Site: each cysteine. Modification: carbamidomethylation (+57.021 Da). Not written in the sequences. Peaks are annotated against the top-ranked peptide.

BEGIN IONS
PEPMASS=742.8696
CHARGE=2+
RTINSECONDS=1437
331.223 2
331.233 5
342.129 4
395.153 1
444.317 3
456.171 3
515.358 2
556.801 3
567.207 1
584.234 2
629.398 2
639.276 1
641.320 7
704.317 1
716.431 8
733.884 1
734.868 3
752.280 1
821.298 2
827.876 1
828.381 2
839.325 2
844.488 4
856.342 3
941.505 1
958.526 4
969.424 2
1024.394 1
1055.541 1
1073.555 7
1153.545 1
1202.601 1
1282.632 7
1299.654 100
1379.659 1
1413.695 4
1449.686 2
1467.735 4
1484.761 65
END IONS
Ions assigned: 331.233 -> y3, 444.317 -> y4, 515.358 -> y5, 629.398 -> y6, 716.431 -> y7, 844.488 -> y8, 958.526 -> y9, 1073.555 -> y10, 1202.601 -> y11, 1299.654 -> y12, 1413.695 -> y13, 856.342 -> b8, 941.505 -> y9-NH3, 1055.541 -> y10-H2O, 1282.632 -> y12-NH3, 641.320 -> y12-H2O²⁺, 395.153 -> b4-NH3, 752.280 -> b7-NH3, 1024.394 -> b10-NH3, 342.129 -> internal PED, 456.171 -> internal NPED, 584.234 -> internal PEDNQ
Match: ANPEDNQSNAILAK
Match confidence: confident
Theoretical neutral mass: 1483.7267 Da | Bond coverage: 11 of 13 | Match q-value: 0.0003 | Source protein: TonB-dependent outer membrane channel HutA (hutA, A0A0H3CA06) | Location: 246-259 | Neutral mass: 1483.725 Da | Order taken from the database: L12-K14

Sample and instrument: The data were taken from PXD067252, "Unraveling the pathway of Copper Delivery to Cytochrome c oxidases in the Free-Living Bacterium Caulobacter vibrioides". This sample is of Caulobacter vibrioides NA1000 origin. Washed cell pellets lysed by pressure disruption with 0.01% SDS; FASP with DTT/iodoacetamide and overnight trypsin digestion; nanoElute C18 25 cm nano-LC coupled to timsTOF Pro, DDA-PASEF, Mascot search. Recorded for this sample: strain: NA1000; material: whole cells. Proteins were subjected to digestion with trypsin. MS/MS acquired on timsTOF Pro.